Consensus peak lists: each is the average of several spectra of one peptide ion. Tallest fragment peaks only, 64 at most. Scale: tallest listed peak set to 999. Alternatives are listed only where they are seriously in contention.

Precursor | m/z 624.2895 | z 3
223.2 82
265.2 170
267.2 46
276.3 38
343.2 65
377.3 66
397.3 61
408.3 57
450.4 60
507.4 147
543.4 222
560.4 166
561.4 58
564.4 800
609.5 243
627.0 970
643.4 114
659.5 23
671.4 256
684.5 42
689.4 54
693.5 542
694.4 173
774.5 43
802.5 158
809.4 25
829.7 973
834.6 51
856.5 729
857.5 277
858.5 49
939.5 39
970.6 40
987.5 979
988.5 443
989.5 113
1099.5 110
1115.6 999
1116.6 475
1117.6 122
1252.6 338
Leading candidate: NVYEIHQMYEGGFQR
Assignment confidence: secure, 99%
Also possible: nothing close
Calculated mass: 1869.8468 Da | Stretches of unproven order: N1-V2, E4-I5, F13-R15
Peak identities: 377.3 is b3, 450.4 is y3, 507.4 is y4, 564.4 is y5, 627.0 is y10 2+, 693.5 is y6, 694.4 is y6 iso1, 829.7 is y13 2+, 856.5 is y7, 857.5 is y7 iso1, 987.5 is y8, 988.5 is y8 iso1, 1115.6 is y9, 1116.6 is y9 iso1, 1252.6 is y10

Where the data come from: Source species: Zea mays. Precursor fragmentation: HCD. Fragment m/z values are accurate only to about 0.5.